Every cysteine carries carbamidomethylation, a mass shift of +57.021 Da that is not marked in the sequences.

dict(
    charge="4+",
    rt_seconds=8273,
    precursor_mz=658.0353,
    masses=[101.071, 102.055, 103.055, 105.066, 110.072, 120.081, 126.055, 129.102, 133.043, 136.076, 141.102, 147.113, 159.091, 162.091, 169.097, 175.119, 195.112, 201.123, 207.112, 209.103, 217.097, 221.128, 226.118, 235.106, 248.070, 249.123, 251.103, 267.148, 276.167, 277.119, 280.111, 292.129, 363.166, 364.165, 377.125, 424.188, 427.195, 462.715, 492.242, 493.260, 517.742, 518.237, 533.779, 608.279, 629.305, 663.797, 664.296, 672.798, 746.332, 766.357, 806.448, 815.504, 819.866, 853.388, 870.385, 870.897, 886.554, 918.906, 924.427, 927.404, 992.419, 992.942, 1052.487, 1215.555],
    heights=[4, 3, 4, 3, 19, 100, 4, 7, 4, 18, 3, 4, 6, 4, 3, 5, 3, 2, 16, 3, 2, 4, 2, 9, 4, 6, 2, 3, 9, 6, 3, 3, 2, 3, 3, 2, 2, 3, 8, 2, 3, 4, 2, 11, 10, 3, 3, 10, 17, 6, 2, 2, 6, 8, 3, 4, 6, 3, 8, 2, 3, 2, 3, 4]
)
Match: FSFSCFNTFFEYQASHHSETR 99%
Monoisotopic mass: 2628.1128 Da
Precursor error: -0.3 ppm
Share of listed intensity explained: 80%
Bond coverage: 15 of 20
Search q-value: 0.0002
Order taken from the database: F1-S2, F3-F6, S18-E19
Ion assignments:
- y1+, 175.12
- y2+, 276.17
- y4+, 492.24
- y5+, 629.31
- y6+, 766.36
- y7+, 853.39
- y7++, 427.20
- y8+, 924.43
- y8++, 462.72
- y9+, 1052.49
- y10+, 1215.56
- y10++, 608.28
- y11++, 672.80
- y12++, 746.33
- y13++, 819.87
- y14++, 870.39
- y15++, 927.40
- b2+, 235.11
- y9-H2O++, 517.74
- y9-NH3++, 518.24
- y11-H2O++, 663.80
- y11-NH3++, 664.30
- y15-NH3++, 918.91
- b2-H2O+, 217.10
- b3-H2O+, 364.17
- a2+, 207.11
- internal-TF-CO, 221.13
- internal-SC, 248.07
- internal-TF, 249.12
- internal-FE, 277.12
- internal-YQ, 292.13
- internal-FNT, 363.17
- internal-FFE, 424.19
- immonium Q, 101.07
- immonium E, 102.06
- immonium H, 110.07
- immonium F, 120.08
- immonium C(cam), 133.04
- immonium Y, 136.08

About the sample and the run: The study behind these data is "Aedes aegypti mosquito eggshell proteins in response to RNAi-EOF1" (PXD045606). In terms of species, the sample is from Aedes aegypti aegypti. Sample details: material: eggshell from mature ovarian follicles; extract: 6 M guanidine hydrochloride extraction, gel band; time: 4 days after blood meal. Digest: trypsin. The experiment used Q Exactive Plus as its mass spectrometer.